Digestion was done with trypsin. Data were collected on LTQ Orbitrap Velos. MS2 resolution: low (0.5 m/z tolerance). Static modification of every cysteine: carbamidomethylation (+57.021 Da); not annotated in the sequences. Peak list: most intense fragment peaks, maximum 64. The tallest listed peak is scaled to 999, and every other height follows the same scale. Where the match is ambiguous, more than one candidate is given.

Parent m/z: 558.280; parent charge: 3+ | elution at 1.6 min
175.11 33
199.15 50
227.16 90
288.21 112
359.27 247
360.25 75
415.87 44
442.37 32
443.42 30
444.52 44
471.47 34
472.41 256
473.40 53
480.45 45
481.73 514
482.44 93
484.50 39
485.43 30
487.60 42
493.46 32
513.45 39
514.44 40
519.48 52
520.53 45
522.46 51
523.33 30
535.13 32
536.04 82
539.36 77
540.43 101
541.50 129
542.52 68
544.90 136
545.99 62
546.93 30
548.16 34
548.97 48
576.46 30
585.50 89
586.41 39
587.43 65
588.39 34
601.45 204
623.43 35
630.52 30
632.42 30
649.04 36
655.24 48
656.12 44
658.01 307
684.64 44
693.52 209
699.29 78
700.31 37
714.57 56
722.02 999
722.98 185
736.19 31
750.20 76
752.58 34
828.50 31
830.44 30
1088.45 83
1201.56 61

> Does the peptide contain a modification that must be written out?
No, nothing to report.

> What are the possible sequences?
WDNSPVMEEILALR
Confidence in the match: 99%

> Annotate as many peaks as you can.
b11++ at 658.01, y4 at 472.41, y3 at 359.27, b12++ at 693.52, b10++ at 601.45, b9++ at 544.90, y2 at 288.21, y5 at 585.50, b9 at 1088.45, b6 at 699.29, y3 M+1 at 360.25, b10 at 1201.56, y6 at 714.57, y4 M+1 at 473.40, b7++ at 415.87, y5 M+1 at 586.41, b6 M+1 at 700.31, y1 at 175.11, b7 at 830.44

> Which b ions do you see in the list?
b6, b7, b9, b10, b11 and b12.

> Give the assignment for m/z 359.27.
The annotation at m/z 359.27 is y3, which stands for the last 3 residues (ALR), charge 1+.